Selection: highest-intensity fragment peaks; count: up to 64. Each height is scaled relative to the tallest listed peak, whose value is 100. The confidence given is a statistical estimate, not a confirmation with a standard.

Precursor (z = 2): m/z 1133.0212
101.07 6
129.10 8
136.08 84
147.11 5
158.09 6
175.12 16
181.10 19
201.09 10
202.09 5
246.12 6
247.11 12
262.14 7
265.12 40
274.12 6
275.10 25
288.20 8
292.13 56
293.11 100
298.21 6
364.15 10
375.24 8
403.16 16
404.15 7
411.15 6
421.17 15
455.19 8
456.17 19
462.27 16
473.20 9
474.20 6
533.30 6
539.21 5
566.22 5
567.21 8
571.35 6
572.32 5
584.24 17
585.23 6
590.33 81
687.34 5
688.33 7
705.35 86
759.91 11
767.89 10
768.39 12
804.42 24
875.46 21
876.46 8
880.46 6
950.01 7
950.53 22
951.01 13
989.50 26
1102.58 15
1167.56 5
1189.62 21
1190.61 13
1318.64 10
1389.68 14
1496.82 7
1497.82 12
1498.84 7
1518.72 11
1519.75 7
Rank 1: YEYQYEAESLNAVN(+0.98)GASSLR
Confidence: secure, 99%
Chemical formula: C98H145N25O37; Calculated mass: 2264.0233 Da; Error: +2.0 ppm; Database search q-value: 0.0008; Protein match: Apolipoprotein B-100 isoform X1 (apobb.1, A0A1S3M8X5); Location: 43-62; Protein's organism: Salmo salar; Neutral mass: 2264.028 Da; Order not shown by the fragments: Y1-E2
Fragment annotation: y1 175.12 | y2 288.20 | y3 375.24 | y4 462.27 | y5 533.30 | y6 590.33 | y7 705.35 | y8 804.42 | y9 875.46 | y10 989.50 | y11 1102.58 | y12 1189.62 | y13 1318.64 | y14 1389.68 | y15 1518.72 | b2 293.11 | b3 456.17 | b4 584.24 | y1-NH3 158.09 | y6-H2O 572.32 | y7-H2O 687.34 | y7-NH3 688.33 | b2-H2O 275.10 | b4-H2O 566.22 | b4-NH3 567.21 | a2 265.12 | internal-EA 201.09 | internal-YQ 292.13 | internal-YEA 364.15 | internal-EYQ-H2O 403.16 | internal-EYQ 421.17 | internal-YQY 455.19 | imm. Q 101.07 | imm. Y 136.08

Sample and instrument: Origin (species): Salmo salar. Conditions of this sample: material: blood serum. The protease here was trypsin. Mass spectrometer Q Exactive, fragmentation HCD.